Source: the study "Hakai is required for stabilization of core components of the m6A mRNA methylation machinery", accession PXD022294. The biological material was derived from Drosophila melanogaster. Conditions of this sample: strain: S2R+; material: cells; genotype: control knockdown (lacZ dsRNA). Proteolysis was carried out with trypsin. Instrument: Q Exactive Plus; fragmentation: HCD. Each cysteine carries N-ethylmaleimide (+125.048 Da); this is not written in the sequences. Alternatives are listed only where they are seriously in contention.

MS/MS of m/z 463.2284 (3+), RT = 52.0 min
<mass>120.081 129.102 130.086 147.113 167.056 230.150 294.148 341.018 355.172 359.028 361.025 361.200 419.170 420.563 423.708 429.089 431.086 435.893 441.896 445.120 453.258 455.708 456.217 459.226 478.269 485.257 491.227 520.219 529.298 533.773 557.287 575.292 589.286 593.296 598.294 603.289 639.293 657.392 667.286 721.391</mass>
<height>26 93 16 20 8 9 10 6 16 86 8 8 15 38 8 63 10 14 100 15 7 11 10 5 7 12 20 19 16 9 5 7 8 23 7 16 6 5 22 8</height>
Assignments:
| m/z | ion |
|---|---|
| 147.113 | y1 |
| 294.148 | y2 |
| 478.269 | y4 |
| 593.296 | y5 |
| 721.391 | y6 |
| 361.200 | y6²⁺ |
| 485.257 | y8²⁺ |
| 419.170 | b3 |
| 520.219 | b4 |
| 667.286 | b5 |
| 455.708 | b7²⁺ |
| 491.227 | b8²⁺ |
| 129.102 | y1-H2O |
| 130.086 | y1-NH3 |
| 230.150 | y2-CH4SO |
| 529.298 | y5-CH4SO |
| 657.392 | y6-CH4SO |
| 453.258 | y8-CH4SO²⁺ |
| 355.172 | b3-CH4SO |
| 456.217 | b4-CH4SO |
| 603.289 | b5-CH4SO |
| 639.293 | a5 |
| 441.896 | precursor-CH4SO³⁺ |
| 120.081 | imm. F |
Possible identities:
#1 RM[+15.9949]DTFKDAIM[+15.9949]K, probability 0.99
Elemental formula: C58H98N16O19S2 | Monoisotopic mass: 1386.6636 Da | Precursor mass error: -0.1 ppm | Explained intensity: 63% | Backbone bonds with an ion: 8 of 10 | Protein match: 26S proteasome non-ATPase regulatory subunit 1 (Rpn2, Q9V3P6) | Organism: Drosophila melanogaster | Measured neutral mass: 1386.663 Da | Stretches of unproven order: R1-D3